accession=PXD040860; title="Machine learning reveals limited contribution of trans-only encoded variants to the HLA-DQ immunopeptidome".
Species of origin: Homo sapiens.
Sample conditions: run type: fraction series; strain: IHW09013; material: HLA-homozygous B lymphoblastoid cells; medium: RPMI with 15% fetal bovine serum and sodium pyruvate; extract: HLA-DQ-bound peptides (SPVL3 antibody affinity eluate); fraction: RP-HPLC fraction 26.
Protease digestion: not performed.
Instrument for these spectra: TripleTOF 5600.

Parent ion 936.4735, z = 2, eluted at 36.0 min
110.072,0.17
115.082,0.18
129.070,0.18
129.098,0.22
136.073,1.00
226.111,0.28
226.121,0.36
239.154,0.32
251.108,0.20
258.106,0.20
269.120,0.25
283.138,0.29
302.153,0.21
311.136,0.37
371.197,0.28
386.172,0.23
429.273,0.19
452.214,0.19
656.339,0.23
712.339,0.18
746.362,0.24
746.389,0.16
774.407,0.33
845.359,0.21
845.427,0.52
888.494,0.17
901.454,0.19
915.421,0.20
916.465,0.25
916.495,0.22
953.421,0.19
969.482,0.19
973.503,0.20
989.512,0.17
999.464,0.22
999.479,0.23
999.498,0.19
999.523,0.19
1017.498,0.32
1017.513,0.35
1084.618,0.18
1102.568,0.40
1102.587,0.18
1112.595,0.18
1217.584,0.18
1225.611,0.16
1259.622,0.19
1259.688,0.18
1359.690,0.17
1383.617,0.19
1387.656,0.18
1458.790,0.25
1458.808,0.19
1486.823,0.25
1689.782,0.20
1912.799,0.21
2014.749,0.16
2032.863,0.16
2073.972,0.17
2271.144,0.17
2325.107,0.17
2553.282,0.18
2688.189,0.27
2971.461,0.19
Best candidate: VADRQGFAATLEQVYFG
Certainty: 0.90
PTMs: none | Calculated mass: 1870.9214 Da | Precursor error: +5.9 ppm | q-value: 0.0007 | Residues whose order the peaks leave open: V1-F7, L11-E12, Y15-G17
Matched peaks: y3 = 386.172; b7 = 774.407; b8 = 845.427; b9 = 916.465; b10 = 1017.513; b12 = 1259.622; b13 = 1387.656; b14 = 1486.823; b10-18 = 999.498; b11-18 = 1112.595; a7 = 746.389; a10 = 989.512; a13 = 1359.690; a14 = 1458.790; internal LEQ = 371.197; immonium Y = 136.073